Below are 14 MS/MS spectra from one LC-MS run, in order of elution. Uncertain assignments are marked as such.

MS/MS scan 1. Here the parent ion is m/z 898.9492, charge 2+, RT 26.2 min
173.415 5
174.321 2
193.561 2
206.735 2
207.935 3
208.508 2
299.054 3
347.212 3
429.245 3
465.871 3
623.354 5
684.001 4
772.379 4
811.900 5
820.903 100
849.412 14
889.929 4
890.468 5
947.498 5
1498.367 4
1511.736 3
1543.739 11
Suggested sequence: VGPP[+15.9949]GPSGNAGPP[+15.9949]GPPGPAGK (prob. 35%); alternatively anything else (prob. 65%)
Measured neutral mass: 1795.884 Da
Ions assigned: 429.245 is y5, 623.354 is y7, 772.379 is y18^2, 811.900 is y19-18^2, 820.903 is y19^2, 849.412 is y20^2, 889.929 is parent-18^2, 890.468 is y10, 947.498 is y11, 1543.739 is y18

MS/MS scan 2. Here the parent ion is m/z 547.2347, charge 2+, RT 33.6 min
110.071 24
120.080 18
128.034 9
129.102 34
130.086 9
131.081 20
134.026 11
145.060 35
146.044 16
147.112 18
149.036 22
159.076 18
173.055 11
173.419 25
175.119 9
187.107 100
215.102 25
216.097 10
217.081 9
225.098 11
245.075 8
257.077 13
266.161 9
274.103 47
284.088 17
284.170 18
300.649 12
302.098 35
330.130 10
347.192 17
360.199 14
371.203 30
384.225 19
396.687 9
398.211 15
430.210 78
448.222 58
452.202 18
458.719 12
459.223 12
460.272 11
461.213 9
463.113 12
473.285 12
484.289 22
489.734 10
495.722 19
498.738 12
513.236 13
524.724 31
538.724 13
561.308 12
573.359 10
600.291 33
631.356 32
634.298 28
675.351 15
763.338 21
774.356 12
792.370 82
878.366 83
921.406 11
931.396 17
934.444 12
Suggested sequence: DVDEC[+58.0055]LQGR as its M+1 isotope (prob. 99%)
Protein match: Growth arrest-specific protein 6 (GAS6, Q14393) | Measured neutral mass: 1092.455 Da (M+1 peak) | Stretches of unproven order: D1-V2, Q7-G8
Ions assigned: 175.119 is y1, 187.107 is a2, 215.102 is b2, 330.130 is b3, 360.199 is y3, 473.285 is y4, 634.298 is y5, 763.338 is y6, 878.366 is y7

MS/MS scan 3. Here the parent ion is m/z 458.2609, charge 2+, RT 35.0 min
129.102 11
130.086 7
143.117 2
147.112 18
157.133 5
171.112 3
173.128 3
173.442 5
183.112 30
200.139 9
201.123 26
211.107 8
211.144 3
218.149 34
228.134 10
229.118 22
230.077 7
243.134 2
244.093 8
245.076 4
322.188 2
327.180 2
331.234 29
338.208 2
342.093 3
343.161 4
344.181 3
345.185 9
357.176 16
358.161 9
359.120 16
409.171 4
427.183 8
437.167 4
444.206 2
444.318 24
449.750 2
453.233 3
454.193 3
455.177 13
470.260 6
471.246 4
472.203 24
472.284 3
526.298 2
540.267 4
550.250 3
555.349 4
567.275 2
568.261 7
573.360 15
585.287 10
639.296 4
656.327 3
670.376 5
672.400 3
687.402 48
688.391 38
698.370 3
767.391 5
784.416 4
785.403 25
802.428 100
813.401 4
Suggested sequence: LN[+0.9840]NELLAK (prob. 60%); alternatively LNN[+0.9840]ELLAK (prob. 40%)
Protein match: Alpha-1-antiproteinase (SERPINA1, P34955) | Measured neutral mass: 914.507 Da
Ions assigned (best match): 129.102 is y1-18, 130.086 is y1-17, 147.112 is y1, 200.139 is y2-18, 201.123 is a2, 211.107 is b2-18, 218.149 is y2, 229.118 is b2, 230.077 is N[+0.9840]N internal, 243.134 is EL internal, 244.093 is NE internal, 331.234 is y3, 343.161 is b3, 357.176 is NEL internal, 359.120 is N[+0.9840]NE internal, 444.206 is a4, 444.318 is y4, 449.750 is parent-17^2, 454.193 is b4-18, 455.177 is b4-17, 470.260 is NELL internal, 472.203 is b4, 555.349 is y5-18, 567.275 is b5-18, 568.261 is b5-17, 573.360 is y5, 585.287 is b5, 670.376 is y6-17, 687.402 is y6, 698.370 is b6, 784.416 is y7-18, 785.403 is y7-17, 802.428 is y7

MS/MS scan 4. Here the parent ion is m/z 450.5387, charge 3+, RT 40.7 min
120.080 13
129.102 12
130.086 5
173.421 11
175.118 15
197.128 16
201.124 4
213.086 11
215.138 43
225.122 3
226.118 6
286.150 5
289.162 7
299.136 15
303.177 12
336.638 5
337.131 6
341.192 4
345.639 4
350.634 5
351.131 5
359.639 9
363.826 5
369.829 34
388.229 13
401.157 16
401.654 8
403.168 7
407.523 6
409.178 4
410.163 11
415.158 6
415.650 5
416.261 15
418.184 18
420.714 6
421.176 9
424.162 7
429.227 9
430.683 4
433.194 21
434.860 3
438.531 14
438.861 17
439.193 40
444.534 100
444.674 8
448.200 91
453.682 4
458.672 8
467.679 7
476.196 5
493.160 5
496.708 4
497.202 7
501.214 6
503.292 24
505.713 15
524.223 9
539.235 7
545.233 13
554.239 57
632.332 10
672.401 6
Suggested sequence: ELPDPQESIQR with a calcium ion in place of two protons (+37.947 Da) (unlocalised) (prob. 90%)
Protein match: Serotransferrin (TF, Q29443) | Measured neutral mass: 1348.594 Da
Ions assigned: 175.118 is y1, 215.138 is a2, 225.122 is b2-18, 286.150 is y2-17, 303.177 is y2, 369.829 is y9^3, 407.523 is y10^3, 416.261 is y3, 420.714 is y7-17^2, 429.227 is y7^2, 444.534 is parent-18^3, 493.160 is b4, 496.708 is y8-18^2, 497.202 is y8-17^2, 503.292 is y4, 505.713 is y8^2, 545.233 is y9-18^2, 554.239 is y9^2, 632.332 is y5

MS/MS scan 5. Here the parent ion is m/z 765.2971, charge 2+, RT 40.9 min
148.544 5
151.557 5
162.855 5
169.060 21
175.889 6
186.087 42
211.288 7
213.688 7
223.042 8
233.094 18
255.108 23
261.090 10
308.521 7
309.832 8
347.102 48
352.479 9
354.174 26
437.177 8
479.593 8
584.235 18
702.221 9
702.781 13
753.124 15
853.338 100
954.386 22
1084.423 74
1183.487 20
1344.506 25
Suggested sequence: unassigned
Measured neutral mass: 1528.580 Da

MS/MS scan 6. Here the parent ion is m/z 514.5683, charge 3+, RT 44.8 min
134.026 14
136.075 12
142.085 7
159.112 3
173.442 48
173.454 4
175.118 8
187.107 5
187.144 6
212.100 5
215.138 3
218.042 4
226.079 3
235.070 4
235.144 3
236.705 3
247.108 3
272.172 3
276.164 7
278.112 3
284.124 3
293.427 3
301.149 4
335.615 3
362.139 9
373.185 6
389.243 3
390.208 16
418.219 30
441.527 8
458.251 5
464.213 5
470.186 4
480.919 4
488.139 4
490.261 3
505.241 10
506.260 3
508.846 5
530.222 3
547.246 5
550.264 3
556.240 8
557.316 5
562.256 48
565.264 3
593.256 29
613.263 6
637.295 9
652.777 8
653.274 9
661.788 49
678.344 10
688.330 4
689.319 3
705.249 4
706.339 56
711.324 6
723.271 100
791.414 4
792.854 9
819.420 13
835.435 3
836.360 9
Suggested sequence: K[+58.0055]NYELLC[+58.0055]GDNTR (prob. 75%); alternatively anything else (prob. 25%)
Measured neutral mass: 1540.683 Da
Ions assigned: 136.075 is imm(Y), 159.112 is a1, 175.118 is y1, 276.164 is y2, 278.112 is NY internal, 284.124 is b2-17, 301.149 is b2, 362.139 is y6^2, 373.185 is y3-17, 390.208 is y3, 464.213 is b3, 505.241 is y4, 562.256 is y5, 565.264 is a4, 593.256 is b4, 678.344 is a5, 688.330 is b5-18, 689.319 is b5-17, 706.339 is b5, 723.271 is y6, 819.420 is b6, 836.360 is y7

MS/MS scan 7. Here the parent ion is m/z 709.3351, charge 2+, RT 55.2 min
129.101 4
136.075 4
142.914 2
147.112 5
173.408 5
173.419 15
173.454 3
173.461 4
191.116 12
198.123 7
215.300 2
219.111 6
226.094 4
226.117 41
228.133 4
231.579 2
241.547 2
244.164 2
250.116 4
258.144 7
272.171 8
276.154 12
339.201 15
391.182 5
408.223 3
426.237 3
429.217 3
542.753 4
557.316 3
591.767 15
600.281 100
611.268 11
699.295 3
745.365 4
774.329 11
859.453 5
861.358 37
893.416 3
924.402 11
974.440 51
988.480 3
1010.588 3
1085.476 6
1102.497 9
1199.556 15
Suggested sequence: FAPQLSYGYDEK (prob. 99%)
Protein match: Collagen alpha-1(I) chain (COL1A1, P02452) | Measured neutral mass: 1416.656 Da | Termini: one end was not made by the enzyme | Stretches of unproven order: F1-A2, G8-Y9
Ions assigned: 129.101 is y1-18, 136.075 is imm(Y), 147.112 is y1, 191.116 is a2, 198.123 is PQ-28 internal, 219.111 is b2, 226.117 is PQ internal, 258.144 is y2-18, 276.154 is y2, 339.201 is PQL internal, 391.182 is y3, 426.237 is PQLS internal, 542.753 is y9-18^2, 591.767 is y10-17^2, 600.281 is y10^2, 611.268 is y5, 774.329 is y6, 861.358 is y7, 974.440 is y8, 1085.476 is y9-17, 1102.497 is y9, 1199.556 is y10

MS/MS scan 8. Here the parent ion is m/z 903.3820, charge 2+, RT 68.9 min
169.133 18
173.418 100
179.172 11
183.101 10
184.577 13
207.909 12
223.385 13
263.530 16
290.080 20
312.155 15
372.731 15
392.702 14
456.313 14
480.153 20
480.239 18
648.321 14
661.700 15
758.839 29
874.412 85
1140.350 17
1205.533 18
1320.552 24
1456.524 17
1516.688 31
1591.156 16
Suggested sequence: C[+58.0055]QPVDC[+58.0055]GIPESIEN[+0.9840]GK (prob. 75%); alternatively anything else (prob. 25%)
Measured neutral mass: 1804.749 Da
Ions assigned: 290.080 is b2, 312.155 is PVD internal, 648.321 is y6, 758.839 is y14^2, 874.412 is y8, 1205.533 is y11, 1320.552 is y12, 1516.688 is y14

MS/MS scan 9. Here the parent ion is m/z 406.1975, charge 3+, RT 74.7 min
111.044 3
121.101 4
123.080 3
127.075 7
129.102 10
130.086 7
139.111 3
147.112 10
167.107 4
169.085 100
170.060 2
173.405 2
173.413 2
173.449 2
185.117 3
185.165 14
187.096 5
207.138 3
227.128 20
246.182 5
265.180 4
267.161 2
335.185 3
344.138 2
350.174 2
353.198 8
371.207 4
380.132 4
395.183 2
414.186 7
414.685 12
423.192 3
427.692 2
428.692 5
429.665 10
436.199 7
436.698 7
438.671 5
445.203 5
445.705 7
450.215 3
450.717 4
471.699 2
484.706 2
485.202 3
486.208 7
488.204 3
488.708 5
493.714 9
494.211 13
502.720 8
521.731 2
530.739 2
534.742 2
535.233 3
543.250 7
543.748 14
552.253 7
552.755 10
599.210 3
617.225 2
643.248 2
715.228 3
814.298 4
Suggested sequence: LVDTFLEDVK with a calcium ion in place of two protons (+37.947 Da) (unlocalised) (prob. 90%)
Protein match: Alpha-1-antiproteinase (SERPINA1, P34955) | Measured neutral mass: 1215.571 Da
Ions assigned: 129.102 is y1-18, 130.086 is y1-17, 147.112 is y1, 185.165 is a2, 246.182 is y2, 436.199 is y7-18^2, 436.698 is y7-17^2, 445.203 is y7^2, 493.714 is y8-18^2, 494.211 is y8-17^2, 502.720 is y8^2, 543.250 is y9-18^2, 552.253 is y9^2, 552.755 is y9^2 isotope

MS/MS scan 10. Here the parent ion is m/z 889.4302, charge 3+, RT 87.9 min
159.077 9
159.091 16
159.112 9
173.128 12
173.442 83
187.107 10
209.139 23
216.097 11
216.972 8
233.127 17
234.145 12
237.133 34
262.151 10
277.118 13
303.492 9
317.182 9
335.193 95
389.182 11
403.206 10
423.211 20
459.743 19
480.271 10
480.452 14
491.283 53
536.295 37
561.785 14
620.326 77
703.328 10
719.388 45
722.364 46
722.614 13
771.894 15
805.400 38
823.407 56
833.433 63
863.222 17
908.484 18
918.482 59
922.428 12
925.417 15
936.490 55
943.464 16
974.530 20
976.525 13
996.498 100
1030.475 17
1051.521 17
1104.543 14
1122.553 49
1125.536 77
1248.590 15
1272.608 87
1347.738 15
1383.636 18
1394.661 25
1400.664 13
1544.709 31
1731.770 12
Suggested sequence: HVWLGETIN[+0.9840]AGSQFEYNVEGVTSK (prob. 99%)
Protein match: Collagen alpha-2(I) chain (COL1A2, P08123) | Measured neutral mass: 2665.269 Da | Stretches of unproven order: H1-V2, G5-E6, G11-S12, G20-V21, S23-K24
Ions assigned: 159.091 is imm(W), 209.139 is a2, 216.097 is SQ internal, 234.145 is y2, 237.133 is b2, 277.118 is FE internal, 317.182 is y3-18, 335.193 is y3, 403.206 is b7-18^2, 423.211 is b3, 459.743 is b8-18^2, 491.283 is y5, 536.295 is b4, 561.785 is b10^2, 620.326 is y6, 719.388 is y7, 722.364 is b6, 805.400 is b7-18, 823.407 is b7, 833.433 is y8, 918.482 is b8-18, 922.428 is y17^2, 936.490 is b8, 996.498 is y9, 1051.521 is b9, 1104.543 is b10-18, 1122.553 is b10, 1125.536 is y10, 1248.590 is b12-18, 1272.608 is y11, 1383.636 is y12-17, 1394.661 is b13, 1400.664 is y12, 1544.709 is y14

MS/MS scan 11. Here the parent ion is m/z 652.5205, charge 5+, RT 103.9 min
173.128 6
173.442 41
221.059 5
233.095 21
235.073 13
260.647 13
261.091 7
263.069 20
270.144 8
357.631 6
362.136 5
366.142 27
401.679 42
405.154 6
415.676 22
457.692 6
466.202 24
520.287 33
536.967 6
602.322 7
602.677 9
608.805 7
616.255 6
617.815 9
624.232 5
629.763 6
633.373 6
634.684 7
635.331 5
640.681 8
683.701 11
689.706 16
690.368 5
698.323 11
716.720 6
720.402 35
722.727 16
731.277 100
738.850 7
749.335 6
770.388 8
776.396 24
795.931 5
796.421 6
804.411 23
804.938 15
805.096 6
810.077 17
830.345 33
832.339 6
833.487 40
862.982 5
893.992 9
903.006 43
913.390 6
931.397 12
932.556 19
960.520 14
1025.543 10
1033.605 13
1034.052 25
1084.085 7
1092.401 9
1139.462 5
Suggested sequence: SC[+58.0055]RPNDVTC[+58.0055]VFDPVHTISHTVISLPTFR as its M+1 isotope (prob. 99%)
Protein match: Fibulin-1 (FBLN1, P23142) | Measured neutral mass: 3257.566 Da (M+1 peak) | Stretches of unproven order: S1-R3, P4-N5, P13-V14, H15-H19, P25-R28
Ions assigned: 221.059 is a2, 233.095 is C[+58.0055]V-28 internal, 235.073 is TC[+58.0055]-28 internal, 260.647 is y4^2, 261.091 is C[+58.0055]V internal, 263.069 is TC[+58.0055] internal, 357.631 is b6-17^2, 362.136 is VTC[+58.0055] internal, 366.142 is b6^2, 405.154 is b3, 415.676 is b7^2, 466.202 is b8^2, 520.287 is y4, 536.967 is y14^3, 616.255 is b5, 633.373 is y5, 640.681 is y17^3, 689.706 is y18^3, 720.402 is y6, 722.727 is y19^3, 731.277 is b6, 776.396 is y20^3, 804.938 is y14^2, 810.077 is y21^3, 830.345 is b7, 833.487 is y7, 893.992 is y16-18^2, 903.006 is y16^2, 913.390 is b8-18, 931.397 is b8, 932.556 is y8, 960.520 is y17^2, 1025.543 is y18-17^2, 1033.605 is y9, 1034.052 is y18^2, 1092.401 is b9

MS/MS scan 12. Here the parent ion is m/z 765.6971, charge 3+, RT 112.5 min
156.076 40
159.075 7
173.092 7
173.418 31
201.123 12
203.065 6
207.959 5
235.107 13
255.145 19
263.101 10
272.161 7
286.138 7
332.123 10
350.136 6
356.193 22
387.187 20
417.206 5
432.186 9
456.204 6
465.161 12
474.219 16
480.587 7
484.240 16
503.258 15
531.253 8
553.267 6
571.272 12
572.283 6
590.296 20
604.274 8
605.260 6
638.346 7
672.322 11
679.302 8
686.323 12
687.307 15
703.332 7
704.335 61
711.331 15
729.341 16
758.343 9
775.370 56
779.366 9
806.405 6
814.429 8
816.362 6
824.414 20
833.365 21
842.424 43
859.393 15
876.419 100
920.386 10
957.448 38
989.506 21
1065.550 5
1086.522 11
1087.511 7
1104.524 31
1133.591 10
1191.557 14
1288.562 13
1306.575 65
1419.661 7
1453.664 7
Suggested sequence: TGLDSPTGIDFSDITANSFTVH (prob. 99%)
Protein match: Fibronectin (FN1, P02751) | Measured neutral mass: 2294.069 Da | Termini: one end was not made by the enzyme | Stretches of unproven order: T1-G2
Ions assigned: 156.076 is y1, 159.075 is b2, 173.092 is TA internal, 201.123 is TV internal, 203.065 is DS internal, 235.107 is FS internal, 255.145 is y2, 263.101 is DF internal, 272.161 is b3, 286.138 is GLD internal, 332.123 is DFS-18 internal, 350.136 is DFS internal, 356.193 is y3, 387.187 is b4, 456.204 is b5-18, 465.161 is DFSD internal, 474.219 is b5, 484.240 is PTGID internal, 503.258 is y4, 553.267 is b6-18, 571.272 is b6, 572.283 is y5-18, 590.296 is y5, 672.322 is b7, 686.323 is y6-18, 687.307 is y6-17, 704.335 is y6, 711.331 is b8-18, 729.341 is b8, 758.343 is y7-17, 775.370 is y7, 814.429 is a9, 824.414 is b9-18, 842.424 is b9, 859.393 is y8-17, 876.419 is y8, 957.448 is b10, 989.506 is y9, 1086.522 is b11-18, 1087.511 is y10-17, 1104.524 is b11, 1191.557 is b12, 1288.562 is b13-18, 1306.575 is b13, 1419.661 is b14, 1453.664 is y13

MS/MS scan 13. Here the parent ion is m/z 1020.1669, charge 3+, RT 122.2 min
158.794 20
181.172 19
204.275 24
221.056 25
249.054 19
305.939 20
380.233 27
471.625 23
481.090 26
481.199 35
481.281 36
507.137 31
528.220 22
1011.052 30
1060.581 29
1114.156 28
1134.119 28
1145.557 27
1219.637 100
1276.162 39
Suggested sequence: SC[+58.0055]EELGNM[+15.9949]VQELSGLHVLVNQLSENLK as its M+1 isotope (prob. 60%); alternatively anything else (prob. 40%)
Measured neutral mass: 3057.479 Da (M+1 peak)
Ions assigned: 221.056 is a2, 249.054 is b2, 507.137 is b4, 1011.052 is y18^2, 1060.581 is y19^2, 1219.637 is y22^2

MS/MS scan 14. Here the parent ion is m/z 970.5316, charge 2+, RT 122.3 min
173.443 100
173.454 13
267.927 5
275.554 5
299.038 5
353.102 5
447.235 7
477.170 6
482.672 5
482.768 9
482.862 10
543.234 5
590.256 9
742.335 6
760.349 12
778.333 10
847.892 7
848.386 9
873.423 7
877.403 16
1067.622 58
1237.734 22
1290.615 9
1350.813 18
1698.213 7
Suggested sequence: LSC[+58.0055]EVIGIPTPVLIWNK (prob. 90%)
Protein match: Insulin-like growth factor-binding protein 7 (IGFBP7, Q16270) | Measured neutral mass: 1939.049 Da | Termini: one end was not made by the enzyme | Stretches of unproven order: L1-V5, P9-I14, W15-K17
Ions assigned: 447.235 is y3, 590.256 is b5, 742.335 is b7-18, 760.349 is b7, 873.423 is b8, 1067.622 is y9, 1237.734 is y11, 1350.813 is y12

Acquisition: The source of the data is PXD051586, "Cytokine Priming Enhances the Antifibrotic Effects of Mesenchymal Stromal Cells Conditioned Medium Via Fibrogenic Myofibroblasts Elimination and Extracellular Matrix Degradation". The sample derives from Homo sapiens. Sample details: strain: adipose-derived mesenchymal stromal cells; material: conditioned medium; treatment: none (resting); extract: proteins retained on 3 kDa filter. The digestion used trypsin. Spectra from Orbitrap Fusion.